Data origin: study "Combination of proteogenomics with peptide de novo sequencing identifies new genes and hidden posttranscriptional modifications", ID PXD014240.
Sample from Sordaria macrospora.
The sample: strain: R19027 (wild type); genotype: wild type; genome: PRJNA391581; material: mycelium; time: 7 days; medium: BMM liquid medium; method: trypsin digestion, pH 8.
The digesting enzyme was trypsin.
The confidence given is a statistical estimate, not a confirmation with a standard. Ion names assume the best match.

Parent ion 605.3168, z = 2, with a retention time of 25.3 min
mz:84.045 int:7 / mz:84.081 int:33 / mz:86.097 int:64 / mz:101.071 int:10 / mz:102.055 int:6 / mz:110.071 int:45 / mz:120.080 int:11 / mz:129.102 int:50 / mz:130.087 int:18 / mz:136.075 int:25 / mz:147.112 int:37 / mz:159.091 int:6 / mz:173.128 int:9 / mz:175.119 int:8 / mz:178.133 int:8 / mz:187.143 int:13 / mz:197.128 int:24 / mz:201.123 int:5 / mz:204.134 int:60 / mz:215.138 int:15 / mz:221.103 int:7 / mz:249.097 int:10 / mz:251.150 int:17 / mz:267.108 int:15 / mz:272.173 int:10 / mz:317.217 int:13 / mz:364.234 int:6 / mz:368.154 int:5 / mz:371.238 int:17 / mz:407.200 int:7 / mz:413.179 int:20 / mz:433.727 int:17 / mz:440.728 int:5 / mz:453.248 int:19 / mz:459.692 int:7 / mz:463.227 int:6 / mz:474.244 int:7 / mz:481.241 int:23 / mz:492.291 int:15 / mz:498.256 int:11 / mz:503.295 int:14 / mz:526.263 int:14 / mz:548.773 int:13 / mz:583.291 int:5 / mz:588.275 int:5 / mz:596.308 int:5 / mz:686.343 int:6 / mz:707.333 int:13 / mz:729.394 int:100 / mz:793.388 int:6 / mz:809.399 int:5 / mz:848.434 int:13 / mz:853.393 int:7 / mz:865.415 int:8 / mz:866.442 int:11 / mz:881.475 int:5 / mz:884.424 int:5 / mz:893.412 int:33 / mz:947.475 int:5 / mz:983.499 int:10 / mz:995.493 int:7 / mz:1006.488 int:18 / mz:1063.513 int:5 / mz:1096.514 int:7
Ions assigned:
m/z 147.112: y1 +K
m/z 204.134: y2 +G
m/z 317.217: y3 +I
m/z 503.295: y4 +W
m/z 729.394: y6 +PE
m/z 866.442: y7 +H
m/z 433.727: y7^2+
m/z 995.493: y8 +E
m/z 548.773: y9^2+ +T
m/z 215.138: b2 +LT
m/z 481.241: b4 +EH
m/z 707.333: b6 +PE
m/z 893.412: b7 +W
m/z 1006.488: b8 +I
m/z 1063.513: b9 +G
m/z 129.102: y1-H2O
m/z 130.087: y1-NH3
m/z 848.434: y7-H2O
m/z 197.128: b2-H2O
m/z 463.227: b4-H2O
m/z 187.143: a2
m/z 865.415: a7
m/z 596.308: precursor-H2O^2+
m/z 249.097: int. EH-H2O
m/z 267.108: int. EH
m/z 368.154: int. TEH
m/z 413.179: int. PEW
m/z 526.263: int. PEWI
m/z 84.045: imm E-H2O
m/z 84.081: imm K-NH3
m/z 86.097: imm L/I
m/z 102.055: imm E
m/z 110.071: imm H
m/z 159.091: imm W
Ranking: {"LTEHPEWIGK": "very strong"}
Modifications: none
Calculated mass: 1208.6190 Da
Mass error: +0.1 ppm
Backbone bonds with an ion: 8 of 9
Species: Sordaria macrospora
Specificity: one end was not made by the enzyme
Residues the ladder does not order: P5-E6